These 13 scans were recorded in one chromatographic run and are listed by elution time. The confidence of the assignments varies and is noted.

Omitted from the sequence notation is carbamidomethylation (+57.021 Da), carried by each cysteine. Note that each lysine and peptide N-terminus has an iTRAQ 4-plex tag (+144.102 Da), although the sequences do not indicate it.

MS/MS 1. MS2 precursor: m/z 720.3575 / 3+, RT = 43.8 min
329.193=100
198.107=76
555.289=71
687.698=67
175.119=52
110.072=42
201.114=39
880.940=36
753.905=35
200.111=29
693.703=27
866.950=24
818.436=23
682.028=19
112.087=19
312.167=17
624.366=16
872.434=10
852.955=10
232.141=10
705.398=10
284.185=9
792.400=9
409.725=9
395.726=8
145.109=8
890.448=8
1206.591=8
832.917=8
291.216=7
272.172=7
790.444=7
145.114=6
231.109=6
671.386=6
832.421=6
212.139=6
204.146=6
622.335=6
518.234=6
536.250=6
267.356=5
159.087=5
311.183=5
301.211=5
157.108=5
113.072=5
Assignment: RPPEGHPTPRPAS[Phospho]PEPGR
How sure: fairly high
Calculated monoisotopic mass: 2158.0555 Da
Share of listed intensity explained: 65%
Protein match: Caskin-1 (Caskin1, Q6P9K8)
Measured neutral mass: 2158.051 Da
Explained peaks: y3+ at 329.193 | y5+ at 555.289 | precursor-H3PO4+++ at 687.698 | y1+ at 175.119 | Imm-H at 110.072 | y17-H3PO4++ at 880.940 | b13-H3PO4++ at 753.905 | b15-H3PO4++ at 866.950 | b6+ at 818.436 | Imm-R-NH3 at 112.087 | y3-NH3+ at 312.167 | b4+ at 624.366 | y2+ at 232.141 | y8-H3PO4+ at 792.400 | b6++ at 409.725 | intact tag at 145.109 | y16-H3PO4++ isotope at 832.917 | a6+ at 790.444 | y16-H3PO4++ at 832.421 | y12-H3PO4++ at 622.335 | PPEGH internal at 518.234 | y3-H2O+ at 311.183 | b1+ at 301.211 | y1-H2O+ at 157.108

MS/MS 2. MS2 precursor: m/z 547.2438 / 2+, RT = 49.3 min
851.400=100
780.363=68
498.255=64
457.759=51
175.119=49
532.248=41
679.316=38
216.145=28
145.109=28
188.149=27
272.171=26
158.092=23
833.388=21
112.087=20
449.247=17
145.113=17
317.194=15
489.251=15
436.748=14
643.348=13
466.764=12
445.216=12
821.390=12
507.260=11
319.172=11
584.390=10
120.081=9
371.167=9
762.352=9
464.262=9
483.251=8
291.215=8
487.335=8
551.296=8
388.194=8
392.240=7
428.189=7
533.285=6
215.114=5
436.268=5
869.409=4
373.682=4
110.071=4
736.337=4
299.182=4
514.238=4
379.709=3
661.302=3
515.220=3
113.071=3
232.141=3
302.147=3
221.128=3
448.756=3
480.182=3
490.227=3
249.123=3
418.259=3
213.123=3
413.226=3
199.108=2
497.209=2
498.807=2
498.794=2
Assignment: ATFSGS[Phospho]SGR
How sure: high
Calculated monoisotopic mass: 1092.4723 Da
Share of listed intensity explained: 54%
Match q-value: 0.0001
Protein match: Insulin receptor substrate 2 (Irs2, P81122)
Measured neutral mass: 1092.473 Da
Explained peaks: y8-H3PO4+ at 780.363 | precursor-H3PO4++ at 498.255 | y1+ at 175.119 | y6-H3PO4+ at 532.248 | y7-H3PO4+ at 679.316 | b1+ at 216.145 | intact tag at 145.109 | a1+ at 188.149 | y1-NH3+ at 158.092 | Imm-R-NH3 at 112.087 | b2+ at 317.194 | y5-H3PO4+ at 445.216 | b8-H3PO4+ at 821.390 | y3+ at 319.172 | Imm-F at 120.081 | b3+ at 464.262 | b4+ at 551.296 | y4-H3PO4+ at 388.194 | b4-H2O+ at 533.285 | y2-NH3+ at 215.114 | a3+ at 436.268 | b2-H2O+ at 299.182 | y2+ at 232.141 | y3-NH3+ at 302.147 | TF-CO internal at 221.128 | TF internal at 249.123

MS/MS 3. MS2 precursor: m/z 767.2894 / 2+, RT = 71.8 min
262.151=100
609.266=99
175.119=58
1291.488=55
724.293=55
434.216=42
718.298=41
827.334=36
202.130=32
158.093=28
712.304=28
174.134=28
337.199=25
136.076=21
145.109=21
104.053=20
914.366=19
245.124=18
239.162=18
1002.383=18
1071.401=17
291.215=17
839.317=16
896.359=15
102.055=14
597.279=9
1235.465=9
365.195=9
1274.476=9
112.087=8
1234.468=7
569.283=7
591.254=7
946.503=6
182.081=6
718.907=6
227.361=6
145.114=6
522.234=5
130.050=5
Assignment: GYS[Phospho]YDDSMESR
How sure: high
Calculated monoisotopic mass: 1532.5612 Da
Share of listed intensity explained: 84%
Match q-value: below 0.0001
Measured neutral mass: 1532.564 Da
Explained peaks: y2+ at 262.151 | y5+ at 609.266 | y1+ at 175.119 | y6+ at 724.293 | b3-H3PO4+ at 434.216 | precursor-H3PO4++ at 718.298 | b6-H3PO4+ at 827.334 | b1+ at 202.130 | y1-NH3+ at 158.093 | b5-H3PO4+ at 712.304 | a1+ at 174.134 | a2+ at 337.199 | Imm-Y at 136.076 | intact tag at 145.109 | Imm-M at 104.053 | b7-H3PO4+ at 914.366 | y2-NH3+ at 245.124 | y8+ at 1002.383 | y9-H3PO4+ at 1071.401 | y7+ at 839.317 | Imm-E at 102.055 | b4-H3PO4+ at 597.279 | y10-H3PO4+ isotope at 1235.465 | b2+ at 365.195 | Imm-R-NH3 at 112.087 | y10-H3PO4+ at 1234.468 | y5-H2O+ at 591.254 | y4+ at 522.234

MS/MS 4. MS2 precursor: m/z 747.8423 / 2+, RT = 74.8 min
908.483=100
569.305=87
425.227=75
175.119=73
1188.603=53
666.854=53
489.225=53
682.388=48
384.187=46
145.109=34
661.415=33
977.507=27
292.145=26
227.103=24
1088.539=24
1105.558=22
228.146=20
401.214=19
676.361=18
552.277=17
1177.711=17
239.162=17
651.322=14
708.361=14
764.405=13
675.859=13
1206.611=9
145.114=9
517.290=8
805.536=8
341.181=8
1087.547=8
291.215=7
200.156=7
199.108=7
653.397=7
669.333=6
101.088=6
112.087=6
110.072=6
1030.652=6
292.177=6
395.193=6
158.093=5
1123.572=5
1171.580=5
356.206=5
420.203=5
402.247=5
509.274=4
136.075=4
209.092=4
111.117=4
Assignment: M[Oxidation]QS[Phospho]PELPAPER
How sure: high
Calculated monoisotopic mass: 1493.6707 Da
Share of listed intensity explained: 55%
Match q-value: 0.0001
Protein match: Protein scribble homolog (Scrib, Q80U72)
Measured neutral mass: 1493.670 Da
Explained peaks: y8+ at 908.483 | y5+ at 569.305 | y1+ at 175.119 | b3-H3PO4+ at 489.225 | y6+ at 682.388 | y3-NH3+ at 384.187 | intact tag at 145.109 | y9-H3PO4+ at 977.507 | b1+ at 292.145 | PE internal at 227.103 | y10-H3PO4+ at 1105.558 | y3+ at 401.214 | y5-NH3+ at 552.277 | PE-CO internal at 199.108 | Imm-R-NH3 at 112.087 | PAPE internal at 395.193 | y1-NH3+ at 158.093 | b2-CH4SO+ at 356.206 | b2+ at 420.203 | PE-H2O internal at 209.092

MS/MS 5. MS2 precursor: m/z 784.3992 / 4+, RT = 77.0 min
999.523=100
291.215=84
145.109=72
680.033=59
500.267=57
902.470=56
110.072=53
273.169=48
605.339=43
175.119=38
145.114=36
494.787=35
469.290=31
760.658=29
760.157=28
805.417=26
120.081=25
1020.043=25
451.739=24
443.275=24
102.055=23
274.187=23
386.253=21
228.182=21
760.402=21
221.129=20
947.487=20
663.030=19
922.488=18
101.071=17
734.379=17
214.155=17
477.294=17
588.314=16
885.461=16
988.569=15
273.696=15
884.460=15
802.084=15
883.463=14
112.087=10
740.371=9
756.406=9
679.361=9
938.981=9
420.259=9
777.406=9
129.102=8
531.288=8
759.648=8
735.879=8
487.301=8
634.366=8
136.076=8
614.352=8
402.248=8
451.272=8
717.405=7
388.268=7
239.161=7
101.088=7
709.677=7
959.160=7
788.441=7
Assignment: QLTFT[Phospho]AEDSGKESKTPPAEGQEK
How sure: medium
Also possible: QLTFTAEDS[Phospho]GKESKTPPAEGQEK (very low); QLTFTAEDSGKESKT[Phospho]PPAEGQEK (very low); QLTFTAEDSGKES[Phospho]KTPPAEGQEK (very low)
Protein match: Translin-associated protein X (Tsnax, Q9QZE7)
Measured neutral mass: 3133.568 Da
Explained peaks for the leading candidate: y8+ at 999.523 | y1+ at 291.215 | intact tag at 145.109 | y8++ at 500.267 | y7+ at 902.470 | b1+ at 273.169 | y4+ at 605.339 | b3-H2O+ at 469.290 | y6+ at 805.417 | Imm-F at 120.081 | y7++ at 451.739 | Imm-E at 102.055 | y1-NH3+ at 274.187 | b2+ at 386.253 | Imm-Q at 101.071 | y5+ at 734.379 | y4-NH3+ at 588.314 | y7-H2O+ isotope at 885.461 | y7-H2O+ at 884.460 | y2+ at 420.259 | y3-NH3+ at 531.288 | b3+ at 487.301 | b4+ at 634.366 | y2-H2O+ at 402.248 | b5-H3PO4+ at 717.405 | b6-H3PO4+ at 788.441

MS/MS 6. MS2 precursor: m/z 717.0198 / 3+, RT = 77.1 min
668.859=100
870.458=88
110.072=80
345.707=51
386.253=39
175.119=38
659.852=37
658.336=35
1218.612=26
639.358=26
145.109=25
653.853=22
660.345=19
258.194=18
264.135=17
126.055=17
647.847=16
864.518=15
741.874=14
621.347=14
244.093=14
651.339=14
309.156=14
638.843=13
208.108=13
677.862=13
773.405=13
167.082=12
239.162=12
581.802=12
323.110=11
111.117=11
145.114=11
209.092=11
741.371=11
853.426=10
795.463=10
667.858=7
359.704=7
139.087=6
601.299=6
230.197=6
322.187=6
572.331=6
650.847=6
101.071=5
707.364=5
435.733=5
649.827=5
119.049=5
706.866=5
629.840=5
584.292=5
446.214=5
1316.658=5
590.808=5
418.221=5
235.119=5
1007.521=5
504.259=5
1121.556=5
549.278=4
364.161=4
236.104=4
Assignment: IQPSS[Phospho]PPPNHPSNHLFR
How sure: fairly high
Also possible: IQPS[Phospho]SPPPNHPSNHLFR (very low)
Calculated monoisotopic mass: 2148.0388 Da
Share of listed intensity explained: 49%
Protein match: Serine/threonine-protein kinase SIK3 (Sik3, Q6P4S6)
Measured neutral mass: 2148.038 Da
Explained peaks for the leading candidate: y7+ at 870.458 | Imm-H at 110.072 | b2+ at 386.253 | y1+ at 175.119 | y11++ at 658.336 | y10+ at 1218.612 | b5-H3PO4+ at 639.358 | intact tag at 145.109 | b1+ at 258.194 | y13-H3PO4++ isotope at 741.874 | PPN internal at 309.156 | y6+ at 773.405 | y13-H3PO4++ at 741.371 | y7-NH3+ at 853.426 | y10-NH3++ at 601.299 | a1+ at 230.197 | y2+ at 322.187 | y4+ at 572.331 | Imm-Q at 101.071 | y12++ isotope at 707.364 | y7++ at 435.733 | y11-NH3++ at 649.827 | y12++ at 706.866 | PPNH internal at 446.214 | HP internal at 235.119 | y8+ at 1007.521 | y8++ at 504.259 | y9+ at 1121.556 | PSNHL internal at 549.278

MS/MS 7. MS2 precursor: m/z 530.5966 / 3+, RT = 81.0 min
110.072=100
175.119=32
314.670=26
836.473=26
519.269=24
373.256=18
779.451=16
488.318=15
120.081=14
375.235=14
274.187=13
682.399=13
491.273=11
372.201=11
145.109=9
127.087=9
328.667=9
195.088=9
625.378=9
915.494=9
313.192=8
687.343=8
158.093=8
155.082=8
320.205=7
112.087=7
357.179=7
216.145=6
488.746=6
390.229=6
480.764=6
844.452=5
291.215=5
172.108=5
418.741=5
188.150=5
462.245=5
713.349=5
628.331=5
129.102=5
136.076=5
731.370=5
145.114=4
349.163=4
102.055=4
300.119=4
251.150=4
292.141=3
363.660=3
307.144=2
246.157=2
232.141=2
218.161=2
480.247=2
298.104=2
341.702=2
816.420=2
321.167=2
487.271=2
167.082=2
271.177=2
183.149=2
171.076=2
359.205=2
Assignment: TGS[Phospho]FHGPGHLSLR
How sure: fairly high
Also possible: T[Phospho]GSFHGPGHLSLR (very low)
Calculated monoisotopic mass: 1588.7633 Da
Share of listed intensity explained: 67%
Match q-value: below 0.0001
Protein match: Rho GTPase-activating protein 7 (Dlc1, Q9R0Z9)
Measured neutral mass: 1588.768 Da
Explained peaks for the leading candidate: Imm-H at 110.072 | y1+ at 175.119 | y8+ at 836.473 | b4-H3PO4+ at 519.269 | y7+ at 779.451 | y4+ at 488.318 | Imm-F at 120.081 | y3+ at 375.235 | y6+ at 682.399 | b3-H3PO4+ at 372.201 | intact tag at 145.109 | GP-CO internal at 127.087 | b5-H3PO4++ at 328.667 | HG internal at 195.088 | y5+ at 625.378 | y5++ at 313.192 | y1-NH3+ at 158.093 | GP internal at 155.082 | Imm-R-NH3 at 112.087 | b6-H3PO4++ at 357.179 | y7++ at 390.229 | y8++ at 418.741 | b6-H3PO4+ at 713.349 | HGPG internal at 349.163 | HL internal at 251.150 | HGP internal at 292.141 | b1+ at 246.157 | a1+ at 218.161 | y6++ at 341.702 | y9++ at 487.271 | y2-NH3+ at 271.177

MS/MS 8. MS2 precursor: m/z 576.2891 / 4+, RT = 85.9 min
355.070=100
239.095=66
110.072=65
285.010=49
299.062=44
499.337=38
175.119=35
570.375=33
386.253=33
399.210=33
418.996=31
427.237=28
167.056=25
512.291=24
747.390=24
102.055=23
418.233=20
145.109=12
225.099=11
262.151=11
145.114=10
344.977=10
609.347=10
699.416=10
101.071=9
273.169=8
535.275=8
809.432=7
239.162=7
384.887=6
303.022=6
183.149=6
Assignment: QLLAEQVSSHTTSS[Phospho]PLHSR
How sure: low
Also possible: QLLAEQVSSHTTS[Phospho]SPLHSR (very low); QLLAEQVSS[Phospho]HTTSSPLHSR (very low); QLLAEQVS[Phospho]SHTTSSPLHSR (very low)
Measured neutral mass: 2301.127 Da
Explained peaks for the leading candidate: Imm-H at 110.072 | b3+ at 499.337 | y1+ at 175.119 | b4+ at 570.375 | b2+ at 386.253 | y3+ at 399.210 | y4+ at 512.291 | Imm-E at 102.055 | intact tag at 145.109 | y2+ at 262.151 | y5+ at 609.347 | b5+ at 699.416 | Imm-Q at 101.071 | b1+ at 273.169

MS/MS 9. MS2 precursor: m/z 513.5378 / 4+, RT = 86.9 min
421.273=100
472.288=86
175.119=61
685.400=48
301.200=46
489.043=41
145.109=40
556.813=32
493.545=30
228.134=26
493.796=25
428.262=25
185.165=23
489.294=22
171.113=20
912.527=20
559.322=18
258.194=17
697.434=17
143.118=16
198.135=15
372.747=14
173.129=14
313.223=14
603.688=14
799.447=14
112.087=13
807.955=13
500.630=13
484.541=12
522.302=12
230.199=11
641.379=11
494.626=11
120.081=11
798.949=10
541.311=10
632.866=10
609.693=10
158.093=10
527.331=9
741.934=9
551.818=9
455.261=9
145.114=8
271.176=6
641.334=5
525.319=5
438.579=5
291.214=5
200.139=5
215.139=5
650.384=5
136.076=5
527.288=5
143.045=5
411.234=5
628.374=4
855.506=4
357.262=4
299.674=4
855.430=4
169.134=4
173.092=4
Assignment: LVDSLSQRS[Phospho]PKPSLR
How sure: fairly high
Calculated monoisotopic mass: 2050.1180 Da
Share of listed intensity explained: 53%
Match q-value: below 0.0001
Protein match: Septin-9 (Septin9, Q80UG5)
Measured neutral mass: 2050.122 Da
Explained peaks: y6++ at 421.273 | b3+ at 472.288 | y1+ at 175.119 | precursor-H3PO4++++ at 489.043 | intact tag at 145.109 | b9-H3PO4++ at 556.813 | y4-NH3++ at 228.134 | precursor-H3PO4++++ isotope at 489.294 | b4+ at 559.322 | b1+ at 258.194 | y5++ at 372.747 | y13-H3PO4++ isotope at 799.447 | Imm-R-NH3 at 112.087 | b8++ at 522.302 | a1+ at 230.199 | y10-H3PO4++ at 641.379 | y13-H3PO4++ at 798.949 | b4-H2O+ at 541.311 | y1-NH3+ at 158.093 | y4-NH3+ at 455.261 | y2-NH3+ at 271.176 | b11+++ at 527.288 | b2+ at 357.262

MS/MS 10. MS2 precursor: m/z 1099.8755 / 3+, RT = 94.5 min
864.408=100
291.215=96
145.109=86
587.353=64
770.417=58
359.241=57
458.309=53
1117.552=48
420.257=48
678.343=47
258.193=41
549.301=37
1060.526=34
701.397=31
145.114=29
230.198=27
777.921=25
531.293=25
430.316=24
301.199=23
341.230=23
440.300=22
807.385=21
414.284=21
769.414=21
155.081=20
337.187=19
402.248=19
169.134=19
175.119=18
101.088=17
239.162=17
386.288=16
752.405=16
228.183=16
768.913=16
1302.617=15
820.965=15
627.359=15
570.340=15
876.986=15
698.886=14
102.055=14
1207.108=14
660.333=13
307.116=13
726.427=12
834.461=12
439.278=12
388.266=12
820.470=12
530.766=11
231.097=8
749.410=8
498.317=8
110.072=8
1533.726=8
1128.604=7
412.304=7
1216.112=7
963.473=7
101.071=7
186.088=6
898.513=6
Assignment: LTVENS[Phospho]PKQETGITEGQGPVGEEEEK
How sure: high
Calculated monoisotopic mass: 3296.6026 Da
Share of listed intensity explained: 75%
Protein match: Density-regulated protein (Denr, Q9CQJ6)
Measured neutral mass: 3296.605 Da
Explained peaks: y6+ at 864.408 | y1+ at 291.215 | intact tag at 145.109 | b4+ at 587.353 | b6-H3PO4+ at 770.417 | b2+ at 359.241 | b3+ at 458.309 | y9+ at 1117.552 | y2+ at 420.257 | y4+ at 678.343 | b1+ at 258.193 | y3+ at 549.301 | y8+ at 1060.526 | b5+ at 701.397 | a1+ at 230.198 | b12-H3PO4++ at 777.921 | y3-H2O+ at 531.293 | a3+ at 430.316 | b2-H2O+ at 341.230 | b3-H2O+ at 440.300 | y5+ at 807.385 | GP internal at 155.081 | y2-H2O+ at 402.248 | y11+ at 1302.617 | PKQE internal at 627.359 | b8-H3PO4++ at 570.340 | b10-H3PO4++ at 698.886 | Imm-E at 102.055 | y20-NH3++ at 1207.108 | y4-H2O+ at 660.333 | b13-H3PO4++ at 834.461 | y8++ at 530.766 | ET internal at 231.097 | b11-H3PO4++ at 749.410 | PKQ internal at 498.317 | y7+ at 963.473 | Imm-Q at 101.071 | GQ internal at 186.088

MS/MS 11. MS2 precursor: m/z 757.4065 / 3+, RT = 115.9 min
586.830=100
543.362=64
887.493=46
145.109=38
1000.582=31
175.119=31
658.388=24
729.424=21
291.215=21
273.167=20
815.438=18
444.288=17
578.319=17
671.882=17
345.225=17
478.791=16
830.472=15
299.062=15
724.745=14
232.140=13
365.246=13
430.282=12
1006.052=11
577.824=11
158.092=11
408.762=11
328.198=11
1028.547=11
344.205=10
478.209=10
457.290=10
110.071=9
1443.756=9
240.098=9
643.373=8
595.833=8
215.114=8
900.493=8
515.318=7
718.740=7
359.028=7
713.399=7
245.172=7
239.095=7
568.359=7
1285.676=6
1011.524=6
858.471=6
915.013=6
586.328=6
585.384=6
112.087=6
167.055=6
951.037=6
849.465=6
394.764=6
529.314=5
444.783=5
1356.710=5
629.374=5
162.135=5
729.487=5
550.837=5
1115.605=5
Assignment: QALKSAS[Phospho]TDLGTADVVLGR
How sure: fairly high
Also possible: QALKSAST[Phospho]DLGTADVVLGR (very low)
Calculated monoisotopic mass: 2269.1923 Da
Share of listed intensity explained: 72%
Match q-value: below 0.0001
Protein match: R3H domain-containing protein 2 (R3hdm2, Q80TM6)
Measured neutral mass: 2269.198 Da
Explained peaks for the leading candidate: b9-H3PO4++ at 586.830 | y5+ at 543.362 | y9+ at 887.493 | intact tag at 145.109 | y10+ at 1000.582 | y1+ at 175.119 | y6+ at 658.388 | y7+ at 729.424 | b1+ at 273.167 | b14-H3PO4++ at 815.438 | y4+ at 444.288 | b11-H3PO4++ at 671.882 | y3+ at 345.225 | b7-H3PO4++ at 478.791 | y8+ at 830.472 | precursor-H3PO4+++ at 724.745 | y2+ at 232.140 | b4++ at 365.246 | y1-NH3+ at 158.092 | b5++ at 408.762 | y3-NH3+ at 328.198 | b2+ at 344.205 | b3+ at 457.290 | b10-H3PO4++ at 643.373 | y2-NH3+ at 215.114 | a1+ at 245.172 | y13-H3PO4+ at 1285.676 | b17-NH3++ at 1011.524 | y16-H3PO4++ at 858.471 | y17-H3PO4++ at 915.013 | Imm-R-NH3 at 112.087 | b8-H3PO4++ at 529.314 | y14-H3PO4+ at 1356.710 | b4+ at 729.487 | y11+ at 1115.605

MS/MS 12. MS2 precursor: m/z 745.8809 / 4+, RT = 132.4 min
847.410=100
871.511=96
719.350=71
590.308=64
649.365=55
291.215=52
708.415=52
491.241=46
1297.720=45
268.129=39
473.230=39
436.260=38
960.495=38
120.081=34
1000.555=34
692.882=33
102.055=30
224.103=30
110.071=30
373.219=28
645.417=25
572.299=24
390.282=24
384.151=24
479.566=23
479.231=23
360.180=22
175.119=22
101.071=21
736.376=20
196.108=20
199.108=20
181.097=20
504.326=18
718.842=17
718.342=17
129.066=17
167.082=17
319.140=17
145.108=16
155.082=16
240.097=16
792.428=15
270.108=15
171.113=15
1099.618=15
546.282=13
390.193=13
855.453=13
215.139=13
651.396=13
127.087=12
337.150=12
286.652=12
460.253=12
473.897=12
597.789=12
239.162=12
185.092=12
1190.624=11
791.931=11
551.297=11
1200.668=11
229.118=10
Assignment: NMTVEQLLTGS[Phospho]PTSPTVEPEKPTR
How sure: medium
Also possible: NMTVEQLLT[Phospho]GSPTSPTVEPEKPTR (very low)
Protein match: (E3-independent) E2 ubiquitin-conjugating enzyme UBE2O (Ube2o, Q6ZPJ3)
Measured neutral mass: 2979.494 Da
Explained peaks for the leading candidate: b6+ at 847.410 | y6+ at 871.511 | b5+ at 719.350 | b4+ at 590.308 | y10++ at 649.365 | b3+ at 491.241 | y10+ at 1297.720 | b3-H2O+ at 473.230 | y6++ at 436.260 | b7+ at 960.495 | y7+ at 1000.555 | y11++ at 692.882 | Imm-E at 102.055 | y3+ at 373.219 | y4+ at 645.417 | b4-H2O+ at 572.299 | y1+ at 175.119 | Imm-Q at 101.071 | PT internal at 199.108 | PT-H2O internal at 181.097 | SP-H2O internal at 167.082 | intact tag at 145.108 | y13++ isotope at 792.428 | PT-CO internal at 171.113 | y8+ at 1099.618 | b2+ at 390.193 | LT internal at 215.139 | SP internal at 185.092 | y13++ at 791.931 | y9+ at 1200.668 | VE internal at 229.118

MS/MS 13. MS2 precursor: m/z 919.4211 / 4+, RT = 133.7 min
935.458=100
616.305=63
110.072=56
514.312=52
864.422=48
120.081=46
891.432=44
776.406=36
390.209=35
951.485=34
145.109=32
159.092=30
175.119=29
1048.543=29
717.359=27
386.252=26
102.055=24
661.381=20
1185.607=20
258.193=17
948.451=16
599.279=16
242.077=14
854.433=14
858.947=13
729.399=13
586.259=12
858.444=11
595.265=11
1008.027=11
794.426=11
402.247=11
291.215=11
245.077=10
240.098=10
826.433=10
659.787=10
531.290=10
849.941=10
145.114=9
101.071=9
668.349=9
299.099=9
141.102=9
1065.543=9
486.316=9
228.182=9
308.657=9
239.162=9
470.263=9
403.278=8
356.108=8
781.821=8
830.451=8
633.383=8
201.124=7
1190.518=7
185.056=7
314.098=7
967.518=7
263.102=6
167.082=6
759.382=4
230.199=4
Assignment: IQQFDDGGS[Phospho]DEEDIWEEKHIAFTPESQR
How sure: high
Calculated monoisotopic mass: 3673.6454 Da
Share of listed intensity explained: 80%
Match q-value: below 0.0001
Protein match: Serine/threonine-protein phosphatase 6 regulatory subunit 3 (Ppp6r3, Q922D4)
Measured neutral mass: 3673.655 Da
Explained peaks: y8+ at 935.458 | y5+ at 616.305 | Imm-H at 110.072 | b3+ at 514.312 | y7+ at 864.422 | Imm-F at 120.081 | b6+ at 891.432 | b5+ at 776.406 | y3+ at 390.209 | y14++ at 951.485 | intact tag at 145.109 | Imm-W at 159.092 | y1+ at 175.119 | y9+ at 1048.543 | y6+ at 717.359 | b2+ at 386.252 | Imm-E at 102.055 | b4+ at 661.381 | y10+ at 1185.607 | b1+ at 258.193 | b7+ at 948.451 | y5-NH3+ at 599.279 | y13++ isotope at 858.947 | y11++ at 729.399 | y13++ at 858.444 | y15++ at 1008.027 | EK internal at 402.247 | DE internal at 245.077 | EEK internal at 531.290 | Imm-Q at 101.071 | EEKH internal at 668.349 | y16++ at 1065.543 | a3+ at 486.316 | y5++ at 308.657 | a4+ at 633.383 | FD internal at 263.102 | b5-NH3+ at 759.382 | a1+ at 230.199

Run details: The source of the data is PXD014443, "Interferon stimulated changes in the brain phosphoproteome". In terms of species, the sample is from Mus musculus. Experimental condition: material: primary astrocytes; extract: singly phosphorylated peptides; fraction: 2. The protease here was trypsin. MS instrument: Q Exactive.